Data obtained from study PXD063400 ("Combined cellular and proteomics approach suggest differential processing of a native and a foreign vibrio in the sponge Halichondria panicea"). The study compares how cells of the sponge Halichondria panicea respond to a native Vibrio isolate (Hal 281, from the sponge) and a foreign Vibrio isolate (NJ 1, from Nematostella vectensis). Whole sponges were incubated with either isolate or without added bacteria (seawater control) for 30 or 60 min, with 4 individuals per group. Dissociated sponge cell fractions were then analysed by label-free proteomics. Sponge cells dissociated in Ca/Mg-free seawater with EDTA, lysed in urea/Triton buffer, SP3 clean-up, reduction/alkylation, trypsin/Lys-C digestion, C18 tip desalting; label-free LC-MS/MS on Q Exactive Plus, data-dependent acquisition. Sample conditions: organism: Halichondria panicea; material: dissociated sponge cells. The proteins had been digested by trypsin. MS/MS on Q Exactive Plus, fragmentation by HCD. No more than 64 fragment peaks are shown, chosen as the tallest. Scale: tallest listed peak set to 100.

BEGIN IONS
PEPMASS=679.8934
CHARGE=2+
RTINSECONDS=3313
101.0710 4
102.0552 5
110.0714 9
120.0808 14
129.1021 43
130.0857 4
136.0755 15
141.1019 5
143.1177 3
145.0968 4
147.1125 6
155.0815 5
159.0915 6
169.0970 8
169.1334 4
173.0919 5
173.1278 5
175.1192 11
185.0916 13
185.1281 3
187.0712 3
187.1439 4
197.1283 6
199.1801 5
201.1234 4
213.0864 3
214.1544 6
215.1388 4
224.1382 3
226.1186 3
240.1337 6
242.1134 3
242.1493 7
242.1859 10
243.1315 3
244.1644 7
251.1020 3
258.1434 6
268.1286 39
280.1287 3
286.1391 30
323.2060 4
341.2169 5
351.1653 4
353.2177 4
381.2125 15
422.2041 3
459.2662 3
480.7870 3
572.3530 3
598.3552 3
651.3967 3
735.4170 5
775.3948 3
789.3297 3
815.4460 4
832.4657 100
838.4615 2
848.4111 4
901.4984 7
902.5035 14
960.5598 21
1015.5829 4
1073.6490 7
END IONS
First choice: [+42.0106]-AATLKPYLNAVR (confident)
Mass error: +0.3 ppm
Matched intensity: 56%
Cleavages seen: 8 of 11
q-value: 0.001
Observed mass: 1357.772 Da
Residues the ladder does not order: A1-A2, N9-V11
Annotation: y1 (175.12), y4 (459.27), y5 (572.35), y6 (735.42), y7 (832.47), y8 (960.56), y8++ (480.79), y9 (1073.65), b2 (185.09), b3 (286.14), y7-NH3 (815.45), b3-H2O (268.13), b4-H2O (381.21), a3 (258.14), internal-AT-CO (145.10), internal-AT-H2O (155.08), internal-AT (173.09), internal-TL-CO (187.14), internal-TL-H2O (197.13), internal-TL (215.14), internal-LK (242.19), immonium Y (136.08)